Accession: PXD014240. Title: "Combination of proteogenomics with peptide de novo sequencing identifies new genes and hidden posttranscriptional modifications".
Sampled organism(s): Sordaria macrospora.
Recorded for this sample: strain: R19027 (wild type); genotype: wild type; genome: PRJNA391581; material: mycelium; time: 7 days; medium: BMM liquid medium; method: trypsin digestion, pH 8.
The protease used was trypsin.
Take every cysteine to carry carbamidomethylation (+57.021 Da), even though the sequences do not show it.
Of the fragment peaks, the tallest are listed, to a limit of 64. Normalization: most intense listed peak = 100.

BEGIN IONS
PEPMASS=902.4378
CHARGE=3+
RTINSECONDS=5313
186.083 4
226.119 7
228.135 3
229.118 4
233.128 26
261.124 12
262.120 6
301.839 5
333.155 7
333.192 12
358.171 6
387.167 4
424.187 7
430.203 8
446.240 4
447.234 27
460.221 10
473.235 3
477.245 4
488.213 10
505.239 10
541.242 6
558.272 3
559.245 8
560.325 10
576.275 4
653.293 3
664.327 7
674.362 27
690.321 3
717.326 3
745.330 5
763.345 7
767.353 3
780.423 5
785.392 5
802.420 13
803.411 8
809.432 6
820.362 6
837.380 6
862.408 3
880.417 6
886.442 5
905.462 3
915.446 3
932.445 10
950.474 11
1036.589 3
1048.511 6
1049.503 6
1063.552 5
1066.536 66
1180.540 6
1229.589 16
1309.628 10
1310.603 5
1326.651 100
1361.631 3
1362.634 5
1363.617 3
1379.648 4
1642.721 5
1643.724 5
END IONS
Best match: ATANFAGFGLIDSNPYYTQNLNWK (near certain)
Mods: none
Chemical formula: C125H177N31O37
Calculated monoisotopic mass: 2704.2922 Da
Precursor error: -0.2 ppm
Share of listed intensity explained: 82%
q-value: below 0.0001
Taxon: Sordaria macrospora
Residues the ladder does not order: A1-N4, G7-G9, D12-N14, Y17-T18, W23-K24
Ion assignments: 226.119 -> b3-H2O; 228.135 -> internal-NL; 229.118 -> internal-ID; 233.128 -> internal-PY-CO; 261.124 -> internal-PY; 262.120 -> internal-NF; 333.155 -> internal-ANF; 333.192 -> y2; 358.171 -> b4; 424.187 -> internal-PYY; 430.203 -> y3-NH3; 447.234 -> y3; 477.245 -> a5; 488.213 -> b5-NH3; 505.239 -> b5; 558.272 -> b6-H2O; 559.245 -> b6-NH3; 560.325 -> y4; 576.275 -> b6; 653.293 -> internal-PYYTQ; 674.362 -> y5; 763.345 -> b8-NH3; 785.392 -> y6-NH3; 802.420 -> y6; 820.362 -> b9-NH3; 837.380 -> b9; 886.442 -> y7-NH3; 932.445 -> b10-H2O; 950.474 -> b10; 1048.511 -> y8-H2O; 1049.503 -> y8-NH3; 1063.552 -> b11; 1066.536 -> y8; 1229.589 -> y9; 1309.628 -> y10-NH3; 1326.651 -> y10; 1361.631 -> b14-H2O; 1362.634 -> b14-NH3; 1379.648 -> b14; 1642.721 -> y13; 1643.724 -> y13 M+1